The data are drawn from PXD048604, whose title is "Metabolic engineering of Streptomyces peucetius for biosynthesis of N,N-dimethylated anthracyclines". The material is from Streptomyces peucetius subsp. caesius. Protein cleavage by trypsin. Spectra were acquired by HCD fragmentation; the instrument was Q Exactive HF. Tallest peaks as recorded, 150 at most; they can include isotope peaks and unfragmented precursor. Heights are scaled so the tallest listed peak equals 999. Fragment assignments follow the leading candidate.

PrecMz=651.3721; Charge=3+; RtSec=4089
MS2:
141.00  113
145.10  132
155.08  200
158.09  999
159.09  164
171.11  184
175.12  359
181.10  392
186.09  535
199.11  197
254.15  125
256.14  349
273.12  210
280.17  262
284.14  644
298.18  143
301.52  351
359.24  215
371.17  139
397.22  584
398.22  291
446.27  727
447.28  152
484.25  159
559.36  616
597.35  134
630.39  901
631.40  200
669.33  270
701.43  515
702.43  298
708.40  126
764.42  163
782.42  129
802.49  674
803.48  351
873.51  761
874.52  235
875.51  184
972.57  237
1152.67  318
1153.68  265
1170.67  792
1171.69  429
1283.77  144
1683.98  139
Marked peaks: y1+ +R 175.12; y3+ +LA 359.24; y4+ +S 446.27; y5+ +L 559.36; y6+ +A 630.39; y7+ +A 701.43; y8+ +T 802.49; y9+ +A 873.51; y10+ +V 972.57; y12+ +PT 1170.67; y13+ +L 1283.77; b2+ +[+57.0215]-GA 186.09; b3+ +S 273.12; b6+ +PWL 669.33; b7+ +L 782.42; y12-H2O+ 1152.67; b7-H2O+ 764.42; a2+ 158.09; internal VA 171.11; internal PT-H2O 181.10; internal PT 199.11; internal PW-CO 256.14; internal PTV-H2O 280.17; internal PW 284.14; internal PTV 298.18; internal SPW 371.17; internal PWL 397.22; internal SPWL 484.25; W immonium 159.09; internal PWL 13C 398.22; y4+ 13C 447.28; y6+ 13C 631.40; y7+ 13C 702.43; y8+ 13C 803.48; y9+ 13C 874.52; y12-H2O+ 13C 1153.68; y12+ 13C 1171.69
Sequence: [+57.0215]-GASPWLLPTVATAALSLAR, 65%
Measured neutral mass: 1951.094 Da